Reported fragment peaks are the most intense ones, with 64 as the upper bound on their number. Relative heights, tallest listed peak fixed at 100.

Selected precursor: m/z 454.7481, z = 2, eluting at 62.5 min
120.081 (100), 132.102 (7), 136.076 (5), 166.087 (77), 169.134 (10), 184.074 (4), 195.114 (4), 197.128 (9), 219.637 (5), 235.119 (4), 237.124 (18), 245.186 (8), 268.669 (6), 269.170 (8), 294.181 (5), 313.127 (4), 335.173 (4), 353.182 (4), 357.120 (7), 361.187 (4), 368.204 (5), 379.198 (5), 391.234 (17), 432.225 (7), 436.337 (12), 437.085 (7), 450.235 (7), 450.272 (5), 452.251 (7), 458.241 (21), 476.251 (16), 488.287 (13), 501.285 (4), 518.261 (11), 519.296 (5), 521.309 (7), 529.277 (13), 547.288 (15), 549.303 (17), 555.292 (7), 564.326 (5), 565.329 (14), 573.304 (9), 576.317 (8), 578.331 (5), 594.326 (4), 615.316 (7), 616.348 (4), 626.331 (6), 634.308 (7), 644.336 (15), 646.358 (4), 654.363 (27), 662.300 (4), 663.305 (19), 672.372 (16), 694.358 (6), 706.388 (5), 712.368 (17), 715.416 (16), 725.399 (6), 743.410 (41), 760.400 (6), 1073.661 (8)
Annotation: imm F (120.081), y1 (166.087), b8 (743.410), b7-H2O (654.363), y2 (237.124), y7 (712.368), b4 (391.234), b7 (672.372), internal PPPPS (476.251), a8 (715.416), internal PPPPSA (547.288), b5 (488.287), y5 (518.261), a2 (169.134), internal PPPPPS (573.304), b2 (197.128), y6 (615.316), internal PPPSA (450.235), b8-H2O (725.399), y7-H2O (694.358), internal PPPS (379.198), b3 (294.181), internal PPSA (353.182), internal PP (195.114)
Interpretation: VPPPPPSAF
Confidence: 95%
Modifications: none | Chemical formula: C45H65N9O11 | Error: +1.4 ppm | Share of listed intensity explained: 60% | Backbone bonds with an ion: 6 of 8 | Taxon: Homo sapiens | Observed mass: 907.482 Da

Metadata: Source species: Homo sapiens. The sample: material: primary tumor tissue (colon); clinical group: colorectal adenocarcinoma; extract: HLA class I peptides (W6/32 immunoprecipitation). No protease step here; the peptides were measured undigested. The instrument was Orbitrap Ascend.